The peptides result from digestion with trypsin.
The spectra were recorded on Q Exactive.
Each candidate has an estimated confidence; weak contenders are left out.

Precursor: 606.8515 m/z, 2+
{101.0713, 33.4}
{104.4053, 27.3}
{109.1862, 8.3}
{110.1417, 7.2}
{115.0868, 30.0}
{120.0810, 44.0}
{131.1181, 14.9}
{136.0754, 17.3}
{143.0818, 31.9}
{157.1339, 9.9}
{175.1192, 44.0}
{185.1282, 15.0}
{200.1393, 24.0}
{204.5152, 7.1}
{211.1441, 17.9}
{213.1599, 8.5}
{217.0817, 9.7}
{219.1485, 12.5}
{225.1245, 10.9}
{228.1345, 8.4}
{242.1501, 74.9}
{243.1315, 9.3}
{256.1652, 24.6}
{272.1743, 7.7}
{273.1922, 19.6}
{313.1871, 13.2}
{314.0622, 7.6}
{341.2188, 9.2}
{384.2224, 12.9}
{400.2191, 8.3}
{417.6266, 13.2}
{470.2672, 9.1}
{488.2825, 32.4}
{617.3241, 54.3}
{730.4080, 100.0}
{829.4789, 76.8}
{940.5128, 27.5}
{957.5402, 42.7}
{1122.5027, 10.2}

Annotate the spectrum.
Q immonium 101.07, a2 115.09, b2 143.08, internal AL-CO 157.13, y1 175.12, internal AL 185.13, internal QV-CO 200.14, internal VI 213.16, internal IE-H2O 225.12, internal QV 228.13, internal LQ 242.15, internal IE 243.13, b3 256.17, internal ALQ 313.19, internal LQV 341.22, b4 384.22, y3-NH3 400.22, y4-H2O 470.27, y4 488.28, y5 617.32, y6 730.41, y7 829.48, y8-NH3 940.51, y8 957.54

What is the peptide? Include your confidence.
AALQVIEALER (99%)

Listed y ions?
y1, y4, y5, y6, y7 and y8.

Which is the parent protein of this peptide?
Pyridoxine/pyridoxal/pyridoxamine kinase (pdxK, Q7WII1), residues 257 to 267.